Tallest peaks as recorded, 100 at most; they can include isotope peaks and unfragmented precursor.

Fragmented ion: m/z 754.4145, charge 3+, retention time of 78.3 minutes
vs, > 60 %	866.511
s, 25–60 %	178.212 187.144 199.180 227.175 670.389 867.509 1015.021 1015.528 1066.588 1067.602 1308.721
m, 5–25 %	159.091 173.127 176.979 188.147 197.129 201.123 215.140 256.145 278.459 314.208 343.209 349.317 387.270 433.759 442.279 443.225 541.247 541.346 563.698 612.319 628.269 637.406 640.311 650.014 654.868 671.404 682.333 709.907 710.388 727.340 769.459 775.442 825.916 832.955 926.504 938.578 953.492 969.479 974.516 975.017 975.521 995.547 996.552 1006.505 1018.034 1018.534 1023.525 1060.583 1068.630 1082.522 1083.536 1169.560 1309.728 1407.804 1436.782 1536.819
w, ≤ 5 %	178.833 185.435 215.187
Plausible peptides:
#1 ILSPWGAEVK(gg)AEPVEVVAPR, high
Error: +0.0 ppm
Share of listed intensity explained: 57%
Bonds covered: 13 of 19
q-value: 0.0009
Protein match: Poly [ADP-ribose] polymerase 1 (PARP1, P09874)
Organism: Homo sapiens
Residues the ladder does not order: P4-W5, G6-E8, A18-R20
Ions assigned: 343.209 is y3 +APR; 442.279 is y4 +V; 541.346 is y5 +V; 670.389 is y6 +E; 769.459 is y7 +V; 866.511 is y8 +P; 433.759 is y8^2+; 995.547 is y9 +E; 1066.588 is y10 +A; 1308.721 is y11 +K(gg); 654.868 is y11^2+; 1407.804 is y12 +V; 832.955 is y15^2+ +GAE; 974.516 is y17^2+ +PW; 650.014 is y17^3+; 1018.034 is y18^2+ +S; 227.175 is b2 +IL; 314.208 is b3 +S; 199.180 is a2; 173.127 is int. LS-CO; 197.129 is int. PV; 201.123 is int. LS; 443.225 is int. K(gg)AE; 640.311 is int. PWGAEV; 159.091 is immonium W; 867.509 is y8 M+1; 975.017 is y17^2+ M+1; 975.521 is y17^2+ M+2; 996.552 is y9 M+1; 1018.534 is y18^2+ M+1; 1309.728 is y11 M+1

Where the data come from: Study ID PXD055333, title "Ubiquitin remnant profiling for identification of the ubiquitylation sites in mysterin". Organism of origin: Homo sapiens. Conditions of this sample: strain: HEK293T; material: cells; genotype: mysterin RING finger and RZ finger mutant (H4014N/H4509A) overexpression; extract: K-ε-GG ubiquitin remnant peptide enrichment. Digestion was done with trypsin. The measurements used Orbitrap Fusion Lumos as the mass spectrometer and HCD for fragmentation.